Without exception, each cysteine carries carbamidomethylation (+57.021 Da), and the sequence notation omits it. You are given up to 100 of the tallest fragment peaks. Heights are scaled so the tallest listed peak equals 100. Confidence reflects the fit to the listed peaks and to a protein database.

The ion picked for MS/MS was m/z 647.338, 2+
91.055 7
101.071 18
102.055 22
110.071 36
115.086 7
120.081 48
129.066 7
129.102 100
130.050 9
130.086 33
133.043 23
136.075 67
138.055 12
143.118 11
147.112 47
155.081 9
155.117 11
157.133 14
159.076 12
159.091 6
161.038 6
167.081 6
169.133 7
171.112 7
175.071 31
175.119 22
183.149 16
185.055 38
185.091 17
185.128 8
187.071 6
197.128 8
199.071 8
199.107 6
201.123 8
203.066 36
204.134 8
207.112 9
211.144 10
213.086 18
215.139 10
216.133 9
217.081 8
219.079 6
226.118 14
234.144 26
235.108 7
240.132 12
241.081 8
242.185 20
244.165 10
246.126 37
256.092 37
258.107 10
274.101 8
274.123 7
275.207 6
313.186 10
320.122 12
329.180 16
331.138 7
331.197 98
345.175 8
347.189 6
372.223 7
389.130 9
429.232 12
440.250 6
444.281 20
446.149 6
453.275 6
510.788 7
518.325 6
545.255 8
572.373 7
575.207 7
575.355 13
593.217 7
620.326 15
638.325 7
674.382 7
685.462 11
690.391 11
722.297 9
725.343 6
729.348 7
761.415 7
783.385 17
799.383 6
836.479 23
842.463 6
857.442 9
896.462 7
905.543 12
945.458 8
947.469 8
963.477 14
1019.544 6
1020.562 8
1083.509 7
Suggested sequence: no confident match
Neutral mass: 1292.661 Da

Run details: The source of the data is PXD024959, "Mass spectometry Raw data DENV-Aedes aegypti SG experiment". Organisms in this study: Aedes aegypti and Dengue virus. Digestion: trypsin.